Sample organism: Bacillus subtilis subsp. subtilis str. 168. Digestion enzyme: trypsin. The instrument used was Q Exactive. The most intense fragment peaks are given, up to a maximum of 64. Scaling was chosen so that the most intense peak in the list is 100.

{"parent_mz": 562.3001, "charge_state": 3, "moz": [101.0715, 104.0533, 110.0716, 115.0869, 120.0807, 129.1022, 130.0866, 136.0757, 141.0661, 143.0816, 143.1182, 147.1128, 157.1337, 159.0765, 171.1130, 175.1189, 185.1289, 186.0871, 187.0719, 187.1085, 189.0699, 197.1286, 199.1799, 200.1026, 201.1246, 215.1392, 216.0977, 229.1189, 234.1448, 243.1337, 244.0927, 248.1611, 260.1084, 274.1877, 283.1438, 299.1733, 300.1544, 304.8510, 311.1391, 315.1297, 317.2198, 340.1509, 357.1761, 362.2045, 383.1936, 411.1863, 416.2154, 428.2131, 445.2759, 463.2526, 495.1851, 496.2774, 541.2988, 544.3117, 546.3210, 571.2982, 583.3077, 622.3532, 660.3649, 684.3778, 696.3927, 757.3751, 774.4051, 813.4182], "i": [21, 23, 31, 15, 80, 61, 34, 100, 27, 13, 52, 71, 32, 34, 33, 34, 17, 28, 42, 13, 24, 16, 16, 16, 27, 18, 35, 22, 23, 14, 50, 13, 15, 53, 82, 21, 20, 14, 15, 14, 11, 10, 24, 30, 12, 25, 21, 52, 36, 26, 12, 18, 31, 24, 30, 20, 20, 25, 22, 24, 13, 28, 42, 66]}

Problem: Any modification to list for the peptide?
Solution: No, none to report.

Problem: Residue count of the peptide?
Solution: 17 residues in total.

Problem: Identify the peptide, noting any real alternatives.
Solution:
1. LANEILDAANNTGAAVK, near certain, 99%

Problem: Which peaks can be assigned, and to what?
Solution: 147.1128: y1, 129.1022: y1-H2O, 428.2131: b4, 774.4051: y8, 445.2759: y5, 130.0866: y1-NH3, 157.1337: a2, 541.2988: b5, 546.3210: y6, 757.3751: y8-NH3, 411.1863: b4-NH3, 357.1761: int(NEI), 660.3649: y7, 299.1733: b3, 300.1544: int(LDA), 185.1289: b2, 200.1026: int(GAA), 315.1297: int(ANE), 317.2198: y3

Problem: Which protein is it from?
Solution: Small ribosomal subunit protein uS7 (rpsG, P21469), residues 120 to 136.

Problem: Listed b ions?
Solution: b2, b3, b4 and b5.